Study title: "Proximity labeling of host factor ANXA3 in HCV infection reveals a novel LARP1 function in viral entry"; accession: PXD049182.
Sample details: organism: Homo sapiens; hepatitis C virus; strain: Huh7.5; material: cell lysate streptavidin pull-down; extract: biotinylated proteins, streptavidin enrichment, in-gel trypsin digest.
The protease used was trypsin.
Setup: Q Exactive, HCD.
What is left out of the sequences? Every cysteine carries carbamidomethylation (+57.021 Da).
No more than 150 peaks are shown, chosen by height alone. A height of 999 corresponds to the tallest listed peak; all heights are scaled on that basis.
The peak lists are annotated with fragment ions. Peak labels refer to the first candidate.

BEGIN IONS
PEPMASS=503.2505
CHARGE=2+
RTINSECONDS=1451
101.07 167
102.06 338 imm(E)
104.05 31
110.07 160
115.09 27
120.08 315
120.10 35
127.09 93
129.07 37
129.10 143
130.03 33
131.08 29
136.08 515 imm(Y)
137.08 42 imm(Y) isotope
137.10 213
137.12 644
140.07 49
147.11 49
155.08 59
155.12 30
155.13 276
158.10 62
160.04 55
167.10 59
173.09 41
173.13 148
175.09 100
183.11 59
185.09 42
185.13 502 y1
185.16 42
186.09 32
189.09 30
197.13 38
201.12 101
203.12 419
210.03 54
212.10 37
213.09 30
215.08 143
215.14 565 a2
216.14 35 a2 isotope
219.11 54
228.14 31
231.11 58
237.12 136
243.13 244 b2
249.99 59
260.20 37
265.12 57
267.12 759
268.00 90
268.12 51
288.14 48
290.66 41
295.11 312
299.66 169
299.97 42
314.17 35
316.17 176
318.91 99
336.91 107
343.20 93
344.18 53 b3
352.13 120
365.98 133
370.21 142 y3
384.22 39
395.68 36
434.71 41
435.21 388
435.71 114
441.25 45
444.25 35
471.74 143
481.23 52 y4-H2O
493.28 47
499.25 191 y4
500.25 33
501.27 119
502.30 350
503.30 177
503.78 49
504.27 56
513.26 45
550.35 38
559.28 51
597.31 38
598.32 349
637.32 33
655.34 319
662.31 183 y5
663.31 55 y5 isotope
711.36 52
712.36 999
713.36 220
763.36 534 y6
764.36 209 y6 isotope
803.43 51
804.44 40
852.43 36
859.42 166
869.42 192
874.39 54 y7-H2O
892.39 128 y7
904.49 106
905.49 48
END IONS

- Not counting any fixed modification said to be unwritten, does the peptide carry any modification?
  Yes, record a heavy SILAC label on R8.

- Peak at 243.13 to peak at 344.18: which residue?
  With a residue mass of 101.05, threonine (T) matches the gap of 101.05.

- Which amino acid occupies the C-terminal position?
  R, that is, arginine.

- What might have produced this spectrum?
  LETYENAR[Label:13C(6)15N(4)] [99%]

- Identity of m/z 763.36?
  m/z: 763.36 | Ion: y6 | Description: the last 6 residues (TYENAR), charge 1+